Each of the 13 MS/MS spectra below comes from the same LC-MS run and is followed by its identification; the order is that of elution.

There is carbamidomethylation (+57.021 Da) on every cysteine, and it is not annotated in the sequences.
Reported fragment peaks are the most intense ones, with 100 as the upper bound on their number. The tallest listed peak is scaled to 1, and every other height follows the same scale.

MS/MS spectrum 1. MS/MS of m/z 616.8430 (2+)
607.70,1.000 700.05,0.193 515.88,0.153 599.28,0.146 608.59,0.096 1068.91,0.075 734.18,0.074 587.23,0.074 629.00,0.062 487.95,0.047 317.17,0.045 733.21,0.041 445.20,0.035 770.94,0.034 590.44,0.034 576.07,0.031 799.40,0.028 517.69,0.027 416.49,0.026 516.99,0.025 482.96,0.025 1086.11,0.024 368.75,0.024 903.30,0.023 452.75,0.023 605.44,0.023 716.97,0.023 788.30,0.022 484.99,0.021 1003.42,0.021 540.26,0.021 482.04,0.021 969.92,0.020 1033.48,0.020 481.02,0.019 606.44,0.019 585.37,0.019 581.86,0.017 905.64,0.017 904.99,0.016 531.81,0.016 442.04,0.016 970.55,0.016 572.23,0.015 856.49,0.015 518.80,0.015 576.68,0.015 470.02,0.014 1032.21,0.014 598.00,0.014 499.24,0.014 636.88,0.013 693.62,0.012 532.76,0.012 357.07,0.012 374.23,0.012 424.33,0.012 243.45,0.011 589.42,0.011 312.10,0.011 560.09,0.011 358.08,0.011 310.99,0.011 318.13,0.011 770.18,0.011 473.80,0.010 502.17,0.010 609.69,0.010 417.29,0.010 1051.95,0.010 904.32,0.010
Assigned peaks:
317.17  y_3
445.20  y_4
587.23  y_6
799.40  y_8
1033.48  y_10
788.30  b_8
515.88  b_5-NH3 or y_5
700.05  y_7 or b_7-NH3
607.70  p-H2O++
Possible peptides: {"QASM[Oxidation]VLAAQAVK": "very high"}
Share of listed intensity explained: 51%

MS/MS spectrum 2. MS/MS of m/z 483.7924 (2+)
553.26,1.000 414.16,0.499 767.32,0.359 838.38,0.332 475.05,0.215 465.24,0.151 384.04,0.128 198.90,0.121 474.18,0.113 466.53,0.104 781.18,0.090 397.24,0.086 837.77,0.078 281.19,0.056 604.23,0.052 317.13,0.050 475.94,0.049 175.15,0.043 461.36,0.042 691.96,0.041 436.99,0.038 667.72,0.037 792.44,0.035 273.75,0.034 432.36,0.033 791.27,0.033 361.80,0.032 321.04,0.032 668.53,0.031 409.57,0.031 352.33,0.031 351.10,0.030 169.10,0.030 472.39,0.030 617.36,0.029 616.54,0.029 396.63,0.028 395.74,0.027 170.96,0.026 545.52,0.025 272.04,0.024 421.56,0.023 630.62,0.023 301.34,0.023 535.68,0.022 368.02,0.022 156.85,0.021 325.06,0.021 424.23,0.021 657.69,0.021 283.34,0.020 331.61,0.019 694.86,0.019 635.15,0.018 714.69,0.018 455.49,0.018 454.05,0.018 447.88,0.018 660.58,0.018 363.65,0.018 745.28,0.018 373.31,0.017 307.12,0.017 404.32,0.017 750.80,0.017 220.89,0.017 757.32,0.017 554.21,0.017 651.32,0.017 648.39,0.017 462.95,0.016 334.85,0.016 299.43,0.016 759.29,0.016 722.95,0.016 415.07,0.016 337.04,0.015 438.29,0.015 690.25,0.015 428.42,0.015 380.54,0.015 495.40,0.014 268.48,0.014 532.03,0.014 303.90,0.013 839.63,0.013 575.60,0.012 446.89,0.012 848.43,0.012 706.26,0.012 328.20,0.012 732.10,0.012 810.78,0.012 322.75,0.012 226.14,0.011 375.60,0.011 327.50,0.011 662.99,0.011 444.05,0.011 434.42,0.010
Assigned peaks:
175.15  y_1
272.04  y_2
553.26  y_5
838.38  y_8
414.16  b_4
792.44  b_8
169.10  b_2-NH3
281.19  b_3-H2O
475.05  p-H2O++
415.07  b_4 M+1
554.21  y_5 M+1
Possible peptides: {"KGLDPIAPR": "very high"}
Share of listed intensity explained: 44%

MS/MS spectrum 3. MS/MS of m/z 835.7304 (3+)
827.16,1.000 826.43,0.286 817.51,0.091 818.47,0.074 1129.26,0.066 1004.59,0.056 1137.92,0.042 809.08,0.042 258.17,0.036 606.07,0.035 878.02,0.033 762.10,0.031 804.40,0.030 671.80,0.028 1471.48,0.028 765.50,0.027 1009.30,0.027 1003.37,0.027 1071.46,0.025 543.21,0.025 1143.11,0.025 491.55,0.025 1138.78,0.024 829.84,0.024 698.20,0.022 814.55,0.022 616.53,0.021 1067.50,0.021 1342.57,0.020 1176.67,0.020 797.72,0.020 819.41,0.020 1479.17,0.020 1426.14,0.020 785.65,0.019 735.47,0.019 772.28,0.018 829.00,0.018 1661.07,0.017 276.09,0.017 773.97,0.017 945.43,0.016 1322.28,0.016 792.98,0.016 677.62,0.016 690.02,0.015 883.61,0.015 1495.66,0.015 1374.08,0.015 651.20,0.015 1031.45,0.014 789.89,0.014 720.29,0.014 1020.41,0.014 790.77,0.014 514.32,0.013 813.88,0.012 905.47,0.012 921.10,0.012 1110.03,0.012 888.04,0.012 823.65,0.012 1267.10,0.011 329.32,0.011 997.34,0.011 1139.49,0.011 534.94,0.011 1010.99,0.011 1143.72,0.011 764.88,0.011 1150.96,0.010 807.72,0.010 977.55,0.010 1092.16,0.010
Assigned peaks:
804.40  y_15++
1067.50  y_19++
1342.57  b_11
671.80  b_11++
1471.48  b_12
258.17  y_2-H2O
829.84  p-H2O+++
Possible peptides: {"EIEYISYDNKSEPSESTSVATR": "high"}
Share of listed intensity explained: 7%

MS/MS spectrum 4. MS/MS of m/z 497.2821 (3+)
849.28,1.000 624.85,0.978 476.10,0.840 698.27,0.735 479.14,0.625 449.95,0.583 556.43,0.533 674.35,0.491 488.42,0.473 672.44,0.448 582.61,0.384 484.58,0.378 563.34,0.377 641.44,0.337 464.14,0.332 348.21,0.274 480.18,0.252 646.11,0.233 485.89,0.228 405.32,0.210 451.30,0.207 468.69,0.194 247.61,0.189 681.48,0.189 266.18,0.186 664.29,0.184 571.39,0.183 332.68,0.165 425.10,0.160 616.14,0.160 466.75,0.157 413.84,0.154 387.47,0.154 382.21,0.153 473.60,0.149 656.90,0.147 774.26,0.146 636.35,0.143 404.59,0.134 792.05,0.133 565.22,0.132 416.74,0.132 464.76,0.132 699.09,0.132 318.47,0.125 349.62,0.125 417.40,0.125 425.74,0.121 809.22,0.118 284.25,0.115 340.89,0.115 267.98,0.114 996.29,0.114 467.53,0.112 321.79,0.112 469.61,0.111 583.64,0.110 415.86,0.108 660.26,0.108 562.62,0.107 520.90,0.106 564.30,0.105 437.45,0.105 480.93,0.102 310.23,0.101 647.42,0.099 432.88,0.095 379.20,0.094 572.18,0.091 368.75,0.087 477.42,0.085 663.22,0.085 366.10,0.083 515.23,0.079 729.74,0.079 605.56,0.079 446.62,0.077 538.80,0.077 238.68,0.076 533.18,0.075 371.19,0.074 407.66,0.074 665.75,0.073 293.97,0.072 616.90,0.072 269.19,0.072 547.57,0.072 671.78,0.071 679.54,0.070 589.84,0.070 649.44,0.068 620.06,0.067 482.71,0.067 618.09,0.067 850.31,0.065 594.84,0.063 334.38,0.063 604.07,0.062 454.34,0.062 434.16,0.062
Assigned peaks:
284.25  y_2
641.44  y_5
698.27  y_6
413.84  y_7++
464.14  y_8++
520.90  y_9++
556.43  y_10++
624.85  y_11++
674.35  y_12++
563.34  b_6
664.29  b_7
332.68  b_7++
849.28  b_9
425.10  b_9++
996.29  b_10
672.44  b_13++
476.10  y_4-H2O
379.20  b_4 or y_3-H2O
449.95  y_12+++ or b_5
564.30  b_6 M+1
699.09  y_6 M+1
850.31  b_9 M+1
Possible peptides: {"AAVHAITQGFPLHK": "very high"}
Share of listed intensity explained: 43%

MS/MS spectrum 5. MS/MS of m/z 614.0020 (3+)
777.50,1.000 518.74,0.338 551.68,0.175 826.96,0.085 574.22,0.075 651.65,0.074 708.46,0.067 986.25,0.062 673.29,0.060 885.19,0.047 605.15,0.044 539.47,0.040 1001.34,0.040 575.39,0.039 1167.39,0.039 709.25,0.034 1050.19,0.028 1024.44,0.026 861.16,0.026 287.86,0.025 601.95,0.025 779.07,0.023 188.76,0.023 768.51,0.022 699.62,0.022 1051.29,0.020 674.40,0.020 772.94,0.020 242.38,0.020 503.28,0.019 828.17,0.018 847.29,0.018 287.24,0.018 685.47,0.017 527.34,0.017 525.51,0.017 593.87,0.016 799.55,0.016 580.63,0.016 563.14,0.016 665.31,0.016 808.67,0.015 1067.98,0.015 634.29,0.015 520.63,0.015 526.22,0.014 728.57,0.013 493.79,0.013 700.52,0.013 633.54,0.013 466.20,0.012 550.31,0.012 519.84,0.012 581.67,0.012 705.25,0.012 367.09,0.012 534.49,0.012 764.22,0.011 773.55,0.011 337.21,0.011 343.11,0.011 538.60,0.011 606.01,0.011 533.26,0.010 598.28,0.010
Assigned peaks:
574.22  y_5
287.86  y_5++
673.29  y_6
651.65  y_13++
708.46  y_14++
772.94  y_15++
1167.39  b_12
777.50  b_8-H2O
674.40  y_6 M+1
Possible peptides: {"[Gln->pyro-Glu]-QIAENAGKEGSVVADKIK": "high"}
Share of listed intensity explained: 46%

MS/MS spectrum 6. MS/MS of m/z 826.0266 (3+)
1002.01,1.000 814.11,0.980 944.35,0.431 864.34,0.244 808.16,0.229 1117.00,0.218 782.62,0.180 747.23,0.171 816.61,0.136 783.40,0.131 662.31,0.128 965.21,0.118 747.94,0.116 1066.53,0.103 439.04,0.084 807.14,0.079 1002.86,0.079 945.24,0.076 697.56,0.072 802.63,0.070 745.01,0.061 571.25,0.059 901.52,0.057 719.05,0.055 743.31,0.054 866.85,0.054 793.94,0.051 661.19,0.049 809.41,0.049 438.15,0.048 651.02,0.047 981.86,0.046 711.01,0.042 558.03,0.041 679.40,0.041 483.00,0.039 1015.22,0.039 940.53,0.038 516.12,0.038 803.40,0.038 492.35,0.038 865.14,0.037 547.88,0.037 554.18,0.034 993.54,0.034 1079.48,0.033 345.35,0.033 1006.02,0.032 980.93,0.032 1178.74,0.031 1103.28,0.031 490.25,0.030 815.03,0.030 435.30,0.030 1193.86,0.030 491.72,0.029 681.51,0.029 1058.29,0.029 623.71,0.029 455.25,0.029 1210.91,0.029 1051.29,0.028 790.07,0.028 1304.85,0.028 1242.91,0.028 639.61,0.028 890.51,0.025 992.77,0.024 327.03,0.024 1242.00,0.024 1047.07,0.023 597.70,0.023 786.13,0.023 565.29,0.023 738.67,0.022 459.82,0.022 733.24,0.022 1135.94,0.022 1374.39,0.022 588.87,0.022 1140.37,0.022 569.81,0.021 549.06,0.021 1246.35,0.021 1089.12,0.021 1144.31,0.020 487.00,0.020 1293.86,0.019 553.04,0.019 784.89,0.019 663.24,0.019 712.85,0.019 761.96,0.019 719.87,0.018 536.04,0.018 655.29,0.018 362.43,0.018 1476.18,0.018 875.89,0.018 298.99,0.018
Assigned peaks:
662.31  y_11++
719.05  y_12++
747.23  y_13++
782.62  y_14++
864.34  y_15++
944.35  y_16++
1002.01  y_17++
1066.53  y_18++
1117.00  y_19++
965.21  b_8-H2O
Possible peptides: {"ENTEDCYAGIEFEAQSEEAKR": "very high"}
Share of listed intensity explained: 37%

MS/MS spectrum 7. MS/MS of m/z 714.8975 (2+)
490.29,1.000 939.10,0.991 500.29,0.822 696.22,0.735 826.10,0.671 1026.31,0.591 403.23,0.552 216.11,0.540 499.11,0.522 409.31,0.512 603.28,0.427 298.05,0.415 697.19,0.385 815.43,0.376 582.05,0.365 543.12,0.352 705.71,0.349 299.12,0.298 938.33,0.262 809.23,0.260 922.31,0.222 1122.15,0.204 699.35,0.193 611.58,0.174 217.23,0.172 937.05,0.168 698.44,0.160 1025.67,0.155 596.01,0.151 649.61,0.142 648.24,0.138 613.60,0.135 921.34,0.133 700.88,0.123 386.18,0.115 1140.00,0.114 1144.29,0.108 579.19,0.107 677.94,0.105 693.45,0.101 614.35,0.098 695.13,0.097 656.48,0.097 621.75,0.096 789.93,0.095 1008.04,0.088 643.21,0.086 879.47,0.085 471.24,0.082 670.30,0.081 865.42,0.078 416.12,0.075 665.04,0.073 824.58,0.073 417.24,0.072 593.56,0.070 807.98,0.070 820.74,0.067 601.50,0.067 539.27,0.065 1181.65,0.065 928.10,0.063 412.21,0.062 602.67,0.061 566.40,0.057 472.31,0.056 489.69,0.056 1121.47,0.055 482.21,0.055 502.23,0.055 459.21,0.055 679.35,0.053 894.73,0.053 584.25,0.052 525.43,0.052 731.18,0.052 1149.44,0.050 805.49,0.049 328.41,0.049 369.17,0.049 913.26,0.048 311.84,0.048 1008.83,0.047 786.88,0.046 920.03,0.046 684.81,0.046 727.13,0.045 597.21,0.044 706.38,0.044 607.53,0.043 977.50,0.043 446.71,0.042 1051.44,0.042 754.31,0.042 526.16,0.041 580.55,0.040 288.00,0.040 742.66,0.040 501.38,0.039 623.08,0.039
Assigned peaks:
403.23  y_3
490.29  y_4
603.28  y_5
815.43  y_7
614.35  b_6
1026.31  b_10
386.18  y_3-NH3
698.44  y_6-H2O
699.35  y_6-NH3
705.71  p-H2O++
Possible peptides: {"ANVDTLVIISNNR": "very high"}
Share of listed intensity explained: 23%

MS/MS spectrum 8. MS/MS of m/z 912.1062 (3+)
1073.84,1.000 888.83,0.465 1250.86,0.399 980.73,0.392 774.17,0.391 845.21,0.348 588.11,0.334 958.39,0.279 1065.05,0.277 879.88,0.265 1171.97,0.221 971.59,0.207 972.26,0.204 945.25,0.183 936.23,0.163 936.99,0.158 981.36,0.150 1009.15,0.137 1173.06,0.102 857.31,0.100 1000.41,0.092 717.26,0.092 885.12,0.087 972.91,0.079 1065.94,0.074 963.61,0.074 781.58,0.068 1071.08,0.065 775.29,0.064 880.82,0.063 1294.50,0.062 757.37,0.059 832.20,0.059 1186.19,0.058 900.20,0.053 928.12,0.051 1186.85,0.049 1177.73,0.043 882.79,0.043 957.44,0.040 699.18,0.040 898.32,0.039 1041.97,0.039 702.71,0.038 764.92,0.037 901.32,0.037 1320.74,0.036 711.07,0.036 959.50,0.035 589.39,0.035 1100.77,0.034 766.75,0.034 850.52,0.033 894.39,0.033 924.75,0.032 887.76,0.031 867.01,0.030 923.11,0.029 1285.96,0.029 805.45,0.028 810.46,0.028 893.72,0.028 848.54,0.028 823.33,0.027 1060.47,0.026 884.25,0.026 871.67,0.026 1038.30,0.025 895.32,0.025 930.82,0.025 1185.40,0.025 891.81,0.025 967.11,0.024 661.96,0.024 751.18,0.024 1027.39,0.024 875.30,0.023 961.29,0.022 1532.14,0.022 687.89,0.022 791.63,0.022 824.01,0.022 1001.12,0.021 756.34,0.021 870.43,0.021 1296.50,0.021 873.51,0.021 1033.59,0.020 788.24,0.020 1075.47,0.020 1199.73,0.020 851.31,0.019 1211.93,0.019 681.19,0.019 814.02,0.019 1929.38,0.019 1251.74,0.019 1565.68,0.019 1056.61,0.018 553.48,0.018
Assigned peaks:
588.11  y_5
717.26  y_6
845.21  y_8
958.39  y_9
1185.40  y_11
764.92  y_14++
1038.30  y_19++
832.20  b_15++
888.83  b_16++
945.25  b_17++
1009.15  b_19++
1073.84  b_20++
1250.86  b_23++
1294.50  b_24++
879.88  b_16-H2O++
936.23  b_17-H2O++
1000.41  b_19-H2O++
1065.05  b_20-H2O++
774.17  y_7 or b_7
980.73  y_18++ or b_18++
959.50  y_9 M+1
Possible peptides: {"GVHM[Oxidation]AM[Oxidation]DFLTANTQNILAGEPQESK": "very high"}
Share of listed intensity explained: 59%

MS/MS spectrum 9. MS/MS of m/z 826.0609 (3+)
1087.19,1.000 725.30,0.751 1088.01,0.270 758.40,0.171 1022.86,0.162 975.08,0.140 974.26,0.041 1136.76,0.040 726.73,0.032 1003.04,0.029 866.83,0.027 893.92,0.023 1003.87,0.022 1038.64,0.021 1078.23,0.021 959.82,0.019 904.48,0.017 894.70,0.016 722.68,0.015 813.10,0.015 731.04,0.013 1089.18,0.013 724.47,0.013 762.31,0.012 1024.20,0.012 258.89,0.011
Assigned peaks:
893.92  y_15++
1003.04  y_17++
1038.64  y_18++
1087.19  y_19++
725.30  y_19+++
1136.76  y_20++
1078.23  y_19-H2O++
758.40  y_20+++ or b_20+++
Possible peptides: {"GFVPASMVEDHFVEDFSSYKGK": "high"}
Share of listed intensity explained: 71%

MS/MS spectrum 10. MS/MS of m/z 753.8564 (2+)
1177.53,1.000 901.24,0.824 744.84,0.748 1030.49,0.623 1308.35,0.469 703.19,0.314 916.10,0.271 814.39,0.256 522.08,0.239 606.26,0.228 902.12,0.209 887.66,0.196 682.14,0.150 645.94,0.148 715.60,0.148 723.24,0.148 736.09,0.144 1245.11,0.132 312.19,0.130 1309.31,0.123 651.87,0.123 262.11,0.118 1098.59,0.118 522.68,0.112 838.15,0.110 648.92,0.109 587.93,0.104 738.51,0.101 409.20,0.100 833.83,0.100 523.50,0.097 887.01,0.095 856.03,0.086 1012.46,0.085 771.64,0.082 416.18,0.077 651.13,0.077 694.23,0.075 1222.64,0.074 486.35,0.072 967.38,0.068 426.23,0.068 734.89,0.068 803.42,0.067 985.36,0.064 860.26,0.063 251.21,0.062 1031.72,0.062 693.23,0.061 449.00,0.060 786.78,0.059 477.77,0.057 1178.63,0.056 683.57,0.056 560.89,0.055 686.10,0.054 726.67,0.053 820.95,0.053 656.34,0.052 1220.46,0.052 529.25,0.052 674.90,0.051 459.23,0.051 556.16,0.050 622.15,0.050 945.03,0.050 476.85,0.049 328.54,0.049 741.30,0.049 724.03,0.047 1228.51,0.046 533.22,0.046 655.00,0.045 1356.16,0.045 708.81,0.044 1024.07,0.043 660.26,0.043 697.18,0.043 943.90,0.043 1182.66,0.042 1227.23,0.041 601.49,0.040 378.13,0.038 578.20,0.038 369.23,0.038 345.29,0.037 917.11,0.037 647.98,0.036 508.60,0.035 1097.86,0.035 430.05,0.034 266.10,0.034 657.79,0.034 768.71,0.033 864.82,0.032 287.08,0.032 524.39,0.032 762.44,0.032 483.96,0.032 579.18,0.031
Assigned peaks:
262.11  y_2
409.20  y_3
522.08  y_4
814.39  y_6
901.24  y_7
1030.49  y_8
1177.53  y_9
1308.35  y_10
703.19  y_11++
606.26  b_5
693.23  b_6
985.36  b_8
1098.59  b_9
1012.46  y_8-H2O
645.94  y_10-H2O++
312.19  b_3-H2O
459.23  b_4-H2O
967.38  b_8-H2O
578.20  a_5
744.84  p-H2O++
902.12  y_7 M+1
1178.63  y_9 M+1
1309.31  y_10 M+1
Possible peptides: {"TPMFESYELFSR": "very high"}
Share of listed intensity explained: 54%

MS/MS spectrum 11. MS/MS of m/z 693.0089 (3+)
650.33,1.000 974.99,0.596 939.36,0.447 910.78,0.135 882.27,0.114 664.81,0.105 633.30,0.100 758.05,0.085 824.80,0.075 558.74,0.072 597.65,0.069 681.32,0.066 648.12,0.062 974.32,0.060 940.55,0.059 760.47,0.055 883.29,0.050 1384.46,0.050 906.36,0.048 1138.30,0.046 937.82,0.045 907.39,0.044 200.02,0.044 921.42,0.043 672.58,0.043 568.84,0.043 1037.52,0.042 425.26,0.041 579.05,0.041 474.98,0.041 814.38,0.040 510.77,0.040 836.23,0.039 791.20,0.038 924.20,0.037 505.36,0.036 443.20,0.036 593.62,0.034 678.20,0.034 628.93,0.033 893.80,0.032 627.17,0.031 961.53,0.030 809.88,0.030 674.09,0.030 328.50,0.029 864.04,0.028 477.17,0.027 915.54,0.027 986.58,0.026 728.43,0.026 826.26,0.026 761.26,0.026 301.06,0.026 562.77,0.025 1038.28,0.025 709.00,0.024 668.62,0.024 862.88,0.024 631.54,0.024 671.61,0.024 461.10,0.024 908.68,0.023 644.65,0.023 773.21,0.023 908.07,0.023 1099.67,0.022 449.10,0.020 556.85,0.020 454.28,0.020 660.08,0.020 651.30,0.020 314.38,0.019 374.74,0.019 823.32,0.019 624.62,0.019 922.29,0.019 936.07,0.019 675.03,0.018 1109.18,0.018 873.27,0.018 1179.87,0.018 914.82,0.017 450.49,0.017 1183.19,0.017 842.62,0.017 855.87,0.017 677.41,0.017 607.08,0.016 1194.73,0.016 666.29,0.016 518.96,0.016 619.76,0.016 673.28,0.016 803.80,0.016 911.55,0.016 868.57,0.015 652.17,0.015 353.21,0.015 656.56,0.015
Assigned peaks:
633.30  y_11++
760.47  y_14++
882.27  y_16++
910.78  y_17++
939.36  y_18++
974.99  y_19++
650.33  y_19+++
200.02  b_3
Possible peptides: {"GAAGGDEAALFAGKLFGM[Oxidation]YSK": "very high"}
Share of listed intensity explained: 46%

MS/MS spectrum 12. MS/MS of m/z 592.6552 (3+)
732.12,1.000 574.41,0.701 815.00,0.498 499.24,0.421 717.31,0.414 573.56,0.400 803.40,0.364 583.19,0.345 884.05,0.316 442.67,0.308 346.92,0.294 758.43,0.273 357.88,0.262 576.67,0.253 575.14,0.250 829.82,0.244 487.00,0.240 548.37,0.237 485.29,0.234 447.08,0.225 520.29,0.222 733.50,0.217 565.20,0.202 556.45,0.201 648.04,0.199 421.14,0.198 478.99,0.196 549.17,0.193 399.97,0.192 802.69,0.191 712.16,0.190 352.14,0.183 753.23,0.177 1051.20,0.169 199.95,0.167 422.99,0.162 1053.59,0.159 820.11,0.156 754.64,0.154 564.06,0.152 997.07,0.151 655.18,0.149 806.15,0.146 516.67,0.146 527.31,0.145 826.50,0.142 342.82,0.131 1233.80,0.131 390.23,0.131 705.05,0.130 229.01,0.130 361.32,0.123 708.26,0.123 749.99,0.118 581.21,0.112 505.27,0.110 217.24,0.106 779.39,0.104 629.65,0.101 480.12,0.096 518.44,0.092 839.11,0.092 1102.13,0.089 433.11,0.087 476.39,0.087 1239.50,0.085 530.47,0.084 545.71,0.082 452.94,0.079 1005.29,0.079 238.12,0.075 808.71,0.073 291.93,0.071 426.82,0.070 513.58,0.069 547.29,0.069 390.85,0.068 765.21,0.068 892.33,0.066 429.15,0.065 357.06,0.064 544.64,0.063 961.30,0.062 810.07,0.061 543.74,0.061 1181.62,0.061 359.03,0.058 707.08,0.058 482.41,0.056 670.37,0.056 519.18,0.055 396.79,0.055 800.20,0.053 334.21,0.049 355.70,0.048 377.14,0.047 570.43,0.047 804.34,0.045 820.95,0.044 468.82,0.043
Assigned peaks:
519.18  y_4
779.39  y_6
390.23  y_6++
892.33  y_7
803.40  y_14++
334.21  b_3
442.67  b_9++
499.24  b_10++
565.20  b_11++
629.65  b_12++
1181.62  y_10-H2O
749.99  b_14-H2O++
Possible peptides: {"LGYATAPPIIMEQMIK": "high"}
Share of listed intensity explained: 12%

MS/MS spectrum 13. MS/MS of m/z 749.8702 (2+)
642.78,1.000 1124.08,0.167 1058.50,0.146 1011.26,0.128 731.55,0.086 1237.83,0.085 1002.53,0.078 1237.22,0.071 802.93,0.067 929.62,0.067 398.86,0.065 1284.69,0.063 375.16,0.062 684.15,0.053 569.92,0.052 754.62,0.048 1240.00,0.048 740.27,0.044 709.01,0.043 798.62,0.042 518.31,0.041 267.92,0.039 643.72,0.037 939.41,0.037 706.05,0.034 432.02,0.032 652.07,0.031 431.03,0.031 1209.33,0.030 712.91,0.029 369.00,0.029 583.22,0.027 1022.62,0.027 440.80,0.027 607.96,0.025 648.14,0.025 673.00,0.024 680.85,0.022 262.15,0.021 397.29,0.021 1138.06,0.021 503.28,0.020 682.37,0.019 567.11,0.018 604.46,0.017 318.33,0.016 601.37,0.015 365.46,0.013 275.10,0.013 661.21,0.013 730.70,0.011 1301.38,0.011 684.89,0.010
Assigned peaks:
262.15  y_2
375.16  y_3
929.62  y_7
1058.50  y_8
1284.69  y_10
642.78  y_10++
1011.26  b_8
1237.83  b_10
Possible peptides: {"VDPEEMFYLLSR": "very high"}
Share of listed intensity explained: 49%

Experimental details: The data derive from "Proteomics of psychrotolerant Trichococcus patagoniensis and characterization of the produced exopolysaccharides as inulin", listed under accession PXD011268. The sample was obtained from Trichococcus patagoniensis. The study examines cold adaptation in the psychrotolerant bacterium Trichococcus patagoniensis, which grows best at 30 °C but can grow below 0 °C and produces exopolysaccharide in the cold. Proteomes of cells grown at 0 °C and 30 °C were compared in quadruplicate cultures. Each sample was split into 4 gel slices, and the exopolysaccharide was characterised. Sample details: strain: DSM 18806T; material: cells; treatment: growth at 30 °C; extract: French press lysate, in-gel tryptic digest; fraction: gel slice b. For digestion, trypsin was used. Instrument used: LTQ Orbitrap. Fragmentation used: CID. Fragment m/z values are accurate only to about 0.5.